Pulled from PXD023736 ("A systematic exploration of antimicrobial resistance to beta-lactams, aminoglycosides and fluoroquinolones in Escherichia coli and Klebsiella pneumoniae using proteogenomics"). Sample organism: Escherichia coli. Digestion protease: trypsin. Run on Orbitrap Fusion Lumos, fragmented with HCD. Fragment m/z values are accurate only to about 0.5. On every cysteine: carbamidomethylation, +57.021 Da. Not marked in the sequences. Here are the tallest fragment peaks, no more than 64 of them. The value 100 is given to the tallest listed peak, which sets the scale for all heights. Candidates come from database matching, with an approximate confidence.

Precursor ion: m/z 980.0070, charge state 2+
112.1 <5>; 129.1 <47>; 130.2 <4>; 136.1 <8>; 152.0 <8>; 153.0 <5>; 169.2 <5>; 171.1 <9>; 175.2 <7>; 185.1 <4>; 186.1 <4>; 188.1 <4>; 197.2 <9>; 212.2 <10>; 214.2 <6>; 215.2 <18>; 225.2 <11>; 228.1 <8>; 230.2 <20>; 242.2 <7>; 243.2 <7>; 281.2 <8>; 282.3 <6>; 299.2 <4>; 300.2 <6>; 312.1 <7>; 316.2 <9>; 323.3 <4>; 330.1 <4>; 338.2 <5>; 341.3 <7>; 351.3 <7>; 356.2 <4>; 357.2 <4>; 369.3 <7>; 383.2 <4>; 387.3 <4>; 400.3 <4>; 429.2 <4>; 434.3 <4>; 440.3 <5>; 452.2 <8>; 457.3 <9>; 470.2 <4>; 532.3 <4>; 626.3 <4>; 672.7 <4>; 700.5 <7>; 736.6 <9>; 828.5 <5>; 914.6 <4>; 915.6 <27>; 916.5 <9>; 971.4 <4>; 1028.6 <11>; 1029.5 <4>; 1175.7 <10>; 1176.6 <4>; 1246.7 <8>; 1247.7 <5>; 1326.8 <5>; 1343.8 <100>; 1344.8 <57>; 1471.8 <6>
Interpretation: EIGSTKPAFISQGWGPQR - 0.99
Elemental formula: C88H135N25O26
Theoretical neutral mass: 1958.0010 Da
Intensity explained: 58%
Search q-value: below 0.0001
From protein: Dimethyl sulfoxide reductase DmsA (dmsA, P18775)
Organism: Escherichia coli
Precursor neutral mass: 1957.999 Da
What each peak is:
y12+ 1343.8
y12+ isotope 1344.8
y8+ 915.6
a2+ 215.2
y9+ 1028.6
b2-H2O+ 225.2
y10+ 1175.7
y4+ 457.3
y8+ isotope 916.5
y13++ 736.6
y11+ 1246.7
b2+ 243.2
y6+ 700.5
y1+ 175.2
b4-H2O+ 369.3
y13+ 1471.8
b3+ 300.2
y12-NH3+ 1326.8
y7+ 828.5
y4-NH3+ 440.3
y11+ isotope 1247.7
b9-NH3+ 914.6
y10+ isotope 1176.6
y9+ isotope 1029.5
y3-NH3+ 383.2
y5-NH3+ 626.3
y3+ 400.3
b4+ 387.3